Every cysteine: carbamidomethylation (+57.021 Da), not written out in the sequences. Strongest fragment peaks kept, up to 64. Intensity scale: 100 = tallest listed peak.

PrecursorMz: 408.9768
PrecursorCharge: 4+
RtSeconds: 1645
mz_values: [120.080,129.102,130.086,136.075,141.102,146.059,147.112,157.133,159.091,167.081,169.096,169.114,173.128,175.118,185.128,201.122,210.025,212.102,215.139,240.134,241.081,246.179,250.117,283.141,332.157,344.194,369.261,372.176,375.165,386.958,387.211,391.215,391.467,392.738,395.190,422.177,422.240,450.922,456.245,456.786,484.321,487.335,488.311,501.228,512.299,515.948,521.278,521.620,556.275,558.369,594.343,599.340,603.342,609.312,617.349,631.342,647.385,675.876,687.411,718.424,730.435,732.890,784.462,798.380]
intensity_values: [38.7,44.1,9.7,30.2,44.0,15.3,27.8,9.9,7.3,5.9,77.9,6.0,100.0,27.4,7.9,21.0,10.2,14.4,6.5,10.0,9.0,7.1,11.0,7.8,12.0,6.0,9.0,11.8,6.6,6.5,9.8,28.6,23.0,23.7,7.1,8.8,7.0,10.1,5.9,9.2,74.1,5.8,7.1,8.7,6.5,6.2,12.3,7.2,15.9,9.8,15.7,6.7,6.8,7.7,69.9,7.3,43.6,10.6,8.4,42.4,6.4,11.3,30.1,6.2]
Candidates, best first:
1. APNYFQKPEAALKR | very high, 99%
Elemental formula: C75H117N21O20
Error: -0.2 ppm
Backbone bonds with an ion: 11 of 13
Taxon: Caenorhabditis elegans
Neutral mass: 1631.878 Da
Order not fixed by the main ion series: F5-Q6, L12-K13
Labelled peaks: 169.096 is b2 | 141.102 is a2 | 120.080 is imm(F) | 136.075 is imm(Y) | 784.462 is y7 | 391.215 is y13++++ | 175.118 is y1 | 392.738 is y7++ | 391.467 is y13++++ isotope | 594.343 is y10++ | 521.278 is y13+++ | 732.890 is y12++ | 675.876 is y11++ | 450.922 is y11+++ | 558.369 is y5 | 456.786 is y8++ | 687.411 is y6 | 283.141 is b3 | 609.312 is b11++ | 375.165 is internal PNY | 512.299 is y9-NH3++ | 487.335 is y4

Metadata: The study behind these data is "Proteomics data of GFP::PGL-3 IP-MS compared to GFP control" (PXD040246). Species: Caenorhabditis elegans. Experimental condition: material: embryos; treatment: heat stress (26 °C); extract: GFP-Trap immunoprecipitation. Digested with trypsin. Setup: Orbitrap Exploris 480, HCD.